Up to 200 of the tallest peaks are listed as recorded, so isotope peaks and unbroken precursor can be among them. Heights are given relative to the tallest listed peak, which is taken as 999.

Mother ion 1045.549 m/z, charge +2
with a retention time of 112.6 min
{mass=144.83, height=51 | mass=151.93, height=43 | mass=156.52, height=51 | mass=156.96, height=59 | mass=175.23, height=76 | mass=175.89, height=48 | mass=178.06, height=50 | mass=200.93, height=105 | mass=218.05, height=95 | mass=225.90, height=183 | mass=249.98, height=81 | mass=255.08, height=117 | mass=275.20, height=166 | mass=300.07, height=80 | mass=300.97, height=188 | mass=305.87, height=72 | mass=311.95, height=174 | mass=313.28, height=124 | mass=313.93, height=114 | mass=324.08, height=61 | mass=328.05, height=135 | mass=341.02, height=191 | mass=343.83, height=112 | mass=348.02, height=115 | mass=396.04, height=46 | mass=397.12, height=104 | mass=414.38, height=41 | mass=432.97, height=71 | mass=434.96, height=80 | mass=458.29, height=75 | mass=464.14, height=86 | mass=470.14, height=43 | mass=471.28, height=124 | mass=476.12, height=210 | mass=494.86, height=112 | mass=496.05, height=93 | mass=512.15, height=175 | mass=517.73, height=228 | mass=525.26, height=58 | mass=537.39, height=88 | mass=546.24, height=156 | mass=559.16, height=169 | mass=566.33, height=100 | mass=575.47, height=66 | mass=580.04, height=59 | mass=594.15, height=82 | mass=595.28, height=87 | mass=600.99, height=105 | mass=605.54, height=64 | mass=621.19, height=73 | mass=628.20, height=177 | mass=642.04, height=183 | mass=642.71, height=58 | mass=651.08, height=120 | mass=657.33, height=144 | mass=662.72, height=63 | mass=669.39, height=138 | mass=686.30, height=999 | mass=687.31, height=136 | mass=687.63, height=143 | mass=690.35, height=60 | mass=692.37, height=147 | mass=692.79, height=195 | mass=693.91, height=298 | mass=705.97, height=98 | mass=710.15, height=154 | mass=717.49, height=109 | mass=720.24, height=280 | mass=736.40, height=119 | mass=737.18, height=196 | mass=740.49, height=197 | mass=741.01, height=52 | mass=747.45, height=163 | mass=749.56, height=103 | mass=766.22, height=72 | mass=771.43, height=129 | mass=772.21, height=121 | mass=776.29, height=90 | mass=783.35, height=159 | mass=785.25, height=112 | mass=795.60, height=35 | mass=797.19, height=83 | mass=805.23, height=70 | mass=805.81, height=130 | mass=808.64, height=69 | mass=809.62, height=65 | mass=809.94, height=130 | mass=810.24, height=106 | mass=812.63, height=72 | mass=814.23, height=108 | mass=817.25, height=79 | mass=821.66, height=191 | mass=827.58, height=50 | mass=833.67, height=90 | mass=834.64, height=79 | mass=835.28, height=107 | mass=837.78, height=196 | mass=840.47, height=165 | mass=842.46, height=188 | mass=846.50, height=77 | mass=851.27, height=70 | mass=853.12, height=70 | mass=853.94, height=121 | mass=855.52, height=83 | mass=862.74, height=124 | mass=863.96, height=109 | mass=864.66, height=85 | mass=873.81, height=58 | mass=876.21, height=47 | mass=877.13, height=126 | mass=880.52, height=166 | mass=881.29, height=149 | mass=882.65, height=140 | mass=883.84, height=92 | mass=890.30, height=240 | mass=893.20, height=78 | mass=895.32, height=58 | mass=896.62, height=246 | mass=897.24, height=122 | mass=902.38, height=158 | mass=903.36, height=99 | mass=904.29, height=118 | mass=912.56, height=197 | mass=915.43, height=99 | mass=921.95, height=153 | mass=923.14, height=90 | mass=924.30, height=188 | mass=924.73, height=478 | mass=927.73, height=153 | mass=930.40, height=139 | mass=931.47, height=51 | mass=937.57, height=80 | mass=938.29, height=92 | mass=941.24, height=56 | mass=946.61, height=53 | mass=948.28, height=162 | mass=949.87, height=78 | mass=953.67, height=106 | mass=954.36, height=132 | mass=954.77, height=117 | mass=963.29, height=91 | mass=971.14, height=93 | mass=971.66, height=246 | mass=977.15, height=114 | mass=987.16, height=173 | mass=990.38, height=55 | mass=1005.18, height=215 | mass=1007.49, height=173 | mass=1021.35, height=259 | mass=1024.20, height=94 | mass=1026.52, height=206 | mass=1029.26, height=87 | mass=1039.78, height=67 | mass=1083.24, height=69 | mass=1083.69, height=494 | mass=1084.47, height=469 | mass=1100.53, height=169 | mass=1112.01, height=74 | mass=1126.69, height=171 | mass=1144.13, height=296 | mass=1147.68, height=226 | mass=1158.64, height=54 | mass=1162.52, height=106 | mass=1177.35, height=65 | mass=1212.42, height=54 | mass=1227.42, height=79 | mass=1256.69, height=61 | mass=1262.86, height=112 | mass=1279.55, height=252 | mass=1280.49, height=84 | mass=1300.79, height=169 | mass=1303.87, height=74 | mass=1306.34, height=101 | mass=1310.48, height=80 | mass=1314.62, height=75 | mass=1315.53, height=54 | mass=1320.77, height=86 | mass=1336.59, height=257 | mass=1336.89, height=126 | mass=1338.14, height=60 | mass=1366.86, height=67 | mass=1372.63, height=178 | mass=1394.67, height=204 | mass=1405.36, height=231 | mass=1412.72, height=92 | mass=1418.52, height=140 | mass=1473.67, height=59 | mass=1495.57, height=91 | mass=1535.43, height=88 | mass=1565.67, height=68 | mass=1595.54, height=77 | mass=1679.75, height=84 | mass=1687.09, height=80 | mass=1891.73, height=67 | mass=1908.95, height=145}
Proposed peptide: ELPANNDGPVGALGVPLTAER (confidence 0.99)
Modifications: none
Formula: C90H148N26O31
Explained intensity: 20%
Cleavages seen: 11 of 20
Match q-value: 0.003
Source protein: peptidoglycan lytic exotransglycosylase (mltA, Q0K6I8)
Residues: 281-301
Residues whose order the peaks leave open: E1-L2, P3-A4, N6-D7, P9-V10, A12-L13, P16-L17, T18-R21
Ion assignments: 476.12 y4, 686.30 y6, 785.25 y7, 842.46 y8, 1026.52 y10, 1083.69 y11, 1279.55 y13, 1336.59 y14, 1565.67 y16, 1679.75 y17, 840.47 y17++, 924.73 y19++, 525.26 b5, 1007.49 b10, 156.96 y1-H2O, 458.29 y4-H2O, 937.57 y9-H2O, 621.19 b6-H2O, 737.18 b7-NH3, 890.30 b9-H2O, 990.38 b10-NH3, 1473.67 a16, 783.35 a8 or y16++, 687.31 y6 13C, 1280.49 y13 13C

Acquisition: The sample originates from Cupriavidus necator H16. Experimental condition: strain: H16 (ATCC 17699); material: cell pellet; medium: defined minimal medium DSM 55 modified. Digestion was done with trypsin. The mass spectrometer used for acquisition was Orbitrap Fusion Lumos. Expect fragment mass errors of up to 0.5 m/z.